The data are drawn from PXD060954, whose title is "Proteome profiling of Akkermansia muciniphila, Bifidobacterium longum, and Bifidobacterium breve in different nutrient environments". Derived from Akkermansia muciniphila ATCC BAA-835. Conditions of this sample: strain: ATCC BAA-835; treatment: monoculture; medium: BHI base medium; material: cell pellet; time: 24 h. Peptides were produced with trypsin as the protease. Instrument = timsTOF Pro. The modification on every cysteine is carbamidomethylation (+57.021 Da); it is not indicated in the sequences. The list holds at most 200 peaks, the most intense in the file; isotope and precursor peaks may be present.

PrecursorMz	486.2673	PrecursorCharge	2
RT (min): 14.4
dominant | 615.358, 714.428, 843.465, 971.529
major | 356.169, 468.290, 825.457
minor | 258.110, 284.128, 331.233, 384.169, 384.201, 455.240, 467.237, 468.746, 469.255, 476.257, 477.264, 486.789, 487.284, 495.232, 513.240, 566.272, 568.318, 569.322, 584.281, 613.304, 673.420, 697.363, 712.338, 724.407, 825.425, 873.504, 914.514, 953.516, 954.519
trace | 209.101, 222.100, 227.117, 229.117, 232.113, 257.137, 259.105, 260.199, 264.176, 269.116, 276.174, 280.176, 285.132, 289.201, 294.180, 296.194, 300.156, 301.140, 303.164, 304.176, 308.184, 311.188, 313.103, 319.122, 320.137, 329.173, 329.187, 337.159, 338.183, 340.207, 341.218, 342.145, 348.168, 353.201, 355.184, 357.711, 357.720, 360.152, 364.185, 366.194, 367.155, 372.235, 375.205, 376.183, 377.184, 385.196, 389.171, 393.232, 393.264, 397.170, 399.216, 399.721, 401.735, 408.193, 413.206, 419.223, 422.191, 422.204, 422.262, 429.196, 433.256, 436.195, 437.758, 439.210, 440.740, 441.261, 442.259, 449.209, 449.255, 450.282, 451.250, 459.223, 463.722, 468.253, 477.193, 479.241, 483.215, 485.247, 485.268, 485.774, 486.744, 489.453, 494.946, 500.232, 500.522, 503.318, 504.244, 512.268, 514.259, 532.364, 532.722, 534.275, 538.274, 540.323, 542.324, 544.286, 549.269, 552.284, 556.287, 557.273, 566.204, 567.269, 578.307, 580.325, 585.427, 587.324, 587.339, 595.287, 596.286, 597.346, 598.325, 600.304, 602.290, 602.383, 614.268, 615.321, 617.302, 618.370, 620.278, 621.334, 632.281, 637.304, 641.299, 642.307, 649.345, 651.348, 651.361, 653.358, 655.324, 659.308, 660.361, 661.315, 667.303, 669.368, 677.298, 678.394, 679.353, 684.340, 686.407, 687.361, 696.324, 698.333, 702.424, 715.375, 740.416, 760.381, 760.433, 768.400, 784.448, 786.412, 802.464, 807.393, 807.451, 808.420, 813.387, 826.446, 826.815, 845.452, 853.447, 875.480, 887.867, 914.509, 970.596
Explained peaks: [(209.101, "internal HA"), (229.117, "internal EV"), (257.137, "internal FH-CO"), (258.110, "b(3)"), (260.199, "y(2)"), (285.132, "internal FH"), (300.156, "internal AEV"), (308.184, "y(5)^2+"), (331.233, "y(3)"), (356.169, "internal FHA"), (357.720, "y(6)^2+"), (376.183, "internal EVF"), (384.201, "internal VFH"), (450.282, "y(4)-H2O"), (455.240, "internal VFHA"), (468.290, "y(4)"), (469.255, "internal FHAL"), (504.244, "b(5)"), (513.240, "internal EVFH"), (598.325, "y(5)-NH3"), (613.304, "a(6)"), (615.358, "y(5)"), (641.299, "b(6)"), (684.340, "a(7)"), (712.338, "b(7)"), (714.428, "y(6)"), (825.425, "b(8)"), (825.457, "y(7)-H2O"), (826.446, "y(7)-NH3"), (843.465, "y(7)"), (914.514, "y(8)"), (971.529, "p")]
Interpretation: GAEVFHALK
Confidence in the match: 0.99
Mass error: -3.7 ppm
Explained intensity: 62%
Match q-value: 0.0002
Protein's organism: Akkermansia muciniphila
Stretches of unproven order: none